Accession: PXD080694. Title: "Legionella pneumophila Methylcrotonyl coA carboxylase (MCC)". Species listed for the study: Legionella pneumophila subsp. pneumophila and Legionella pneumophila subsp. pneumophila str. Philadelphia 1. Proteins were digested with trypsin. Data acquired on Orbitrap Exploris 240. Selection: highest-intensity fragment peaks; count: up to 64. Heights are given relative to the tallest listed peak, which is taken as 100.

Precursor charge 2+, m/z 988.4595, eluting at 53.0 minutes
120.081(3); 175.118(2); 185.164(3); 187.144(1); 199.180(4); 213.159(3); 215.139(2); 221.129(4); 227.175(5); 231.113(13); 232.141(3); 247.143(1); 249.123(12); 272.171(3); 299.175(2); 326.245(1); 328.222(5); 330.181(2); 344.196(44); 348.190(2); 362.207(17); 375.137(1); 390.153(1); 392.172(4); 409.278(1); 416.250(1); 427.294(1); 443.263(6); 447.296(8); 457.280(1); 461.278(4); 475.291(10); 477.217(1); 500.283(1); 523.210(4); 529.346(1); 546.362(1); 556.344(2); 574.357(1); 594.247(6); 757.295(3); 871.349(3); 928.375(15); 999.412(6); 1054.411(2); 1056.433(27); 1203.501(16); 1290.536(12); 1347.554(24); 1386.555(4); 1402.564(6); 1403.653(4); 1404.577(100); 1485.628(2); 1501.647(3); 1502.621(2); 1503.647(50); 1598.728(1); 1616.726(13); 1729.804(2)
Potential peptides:
1) FTIIVGGS[-18.0106]FGAGNYAM[+15.9949]C[+57.0215]GR, very weak
Observed mass: 1974.904 Da
Marked peaks:
- immonium F, 120.081
- y1, 175.118
- a2, 221.129
- b2-H2O, 231.113
- y2, 232.141
- b2, 249.123
- internal IIV, 326.245
- internal TII, 328.222
- b3-H2O, 344.196
- b3, 362.207
- y3, 392.172
- internal TIIV, 427.294
- a4, 447.296
- b4-H2O, 457.280
- b4, 475.291
- a5, 546.362
- b5-H2O, 556.344
- b5, 574.357
- y14, 1402.564
- y15, 1501.647